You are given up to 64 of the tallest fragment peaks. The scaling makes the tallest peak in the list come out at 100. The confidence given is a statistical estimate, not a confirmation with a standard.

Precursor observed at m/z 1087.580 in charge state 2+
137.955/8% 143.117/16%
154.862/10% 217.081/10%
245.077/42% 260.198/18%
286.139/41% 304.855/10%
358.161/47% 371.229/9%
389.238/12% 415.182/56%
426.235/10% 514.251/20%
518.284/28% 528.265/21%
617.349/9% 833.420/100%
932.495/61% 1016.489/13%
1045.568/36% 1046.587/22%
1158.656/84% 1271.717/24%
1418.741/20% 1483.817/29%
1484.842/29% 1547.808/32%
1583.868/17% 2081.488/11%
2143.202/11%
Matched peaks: {"a2": 143.12, "internal-SE": 217.08, "internal-DE": 245.08, "y2": 260.20, "b3": 286.14, "internal-IDE": 358.16, "y3-H2O": 371.23, "y3": 389.24, "b4": 415.18, "y4": 518.28, "b5": 528.27, "y5": 617.35, "y7": 833.42, "y8": 932.50, "b9": 1016.49, "y9": 1045.57, "y10": 1158.66, "y13-CH4SO": 1483.82, "y13": 1547.81}
Top hit: GIDELVEM[Oxidation]ILLVSEVEELK [almost certain, 99%]
Matched intensity: 78%
Bonds covered: 12 of 18
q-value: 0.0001
Species: Bacillus subtilis

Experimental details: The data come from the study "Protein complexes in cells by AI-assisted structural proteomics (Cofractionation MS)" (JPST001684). The sample under study is from Bacillus subtilis subsp. subtilis str. 168. Recorded for this sample: strain: 168. Protein cleavage by trypsin. What were the spectra measured on? Q Exactive.